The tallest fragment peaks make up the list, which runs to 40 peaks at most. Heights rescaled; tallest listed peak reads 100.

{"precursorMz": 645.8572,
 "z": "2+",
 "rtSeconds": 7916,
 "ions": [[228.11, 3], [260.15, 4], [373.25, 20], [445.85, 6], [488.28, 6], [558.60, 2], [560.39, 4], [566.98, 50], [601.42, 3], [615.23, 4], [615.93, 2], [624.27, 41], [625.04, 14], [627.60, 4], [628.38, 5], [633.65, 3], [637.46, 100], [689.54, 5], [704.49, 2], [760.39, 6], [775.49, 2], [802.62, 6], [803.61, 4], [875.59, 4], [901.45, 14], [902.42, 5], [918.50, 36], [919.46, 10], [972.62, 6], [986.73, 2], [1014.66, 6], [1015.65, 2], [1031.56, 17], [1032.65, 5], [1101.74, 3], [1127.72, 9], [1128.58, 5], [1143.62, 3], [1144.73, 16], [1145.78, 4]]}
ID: [Carbamyl]-DLERFVDIIK - probable, 85%; other - unlikely, 15%
Mods: carbamylation on the N-terminus; Formula: C58H95N15O18; Precursor error: +1.5 ppm; Bonds covered: 7 of 9; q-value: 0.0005; Protein: Adenylosuccinate lyase (purB, P12047); Taxon: Bacillus subtilis; Order not fixed by the main ion series: L2-E3, R4-F5
Interpreted peaks:
- y2, 260.15
- y4, 488.28
- y7^2, 445.85
- y9^2, 566.98
- b5, 704.49
- b7, 918.50
- b8, 1031.56
- b9, 1144.73
- b7-NH3, 901.45
- b8-NH3, 1014.66
- b9-NH3, 1127.72
- a6, 775.49
- y3 or a3, 373.25
- b7-NH3 iso1, 902.42
- b7 iso1, 919.46
- b8-NH3 iso1, 1015.65
- b8 iso1, 1032.65
- b9-NH3 iso1, 1128.58
- b9 iso1, 1145.78

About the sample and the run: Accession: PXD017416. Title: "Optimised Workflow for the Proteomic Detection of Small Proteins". This sample is of Bacillus subtilis subsp. subtilis str. 168 origin. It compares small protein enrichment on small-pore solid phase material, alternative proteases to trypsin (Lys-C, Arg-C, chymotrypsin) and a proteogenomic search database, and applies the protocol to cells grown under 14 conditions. Experimental condition: strain: 168 trp+; material: cells; extract: Lys-C digest; method: LTQ Orbitrap Elite, CID. The peptides come from proteins digested with trypsin. MS2 fragmentation method: CID. MS2 resolution: low (0.5 m/z tolerance).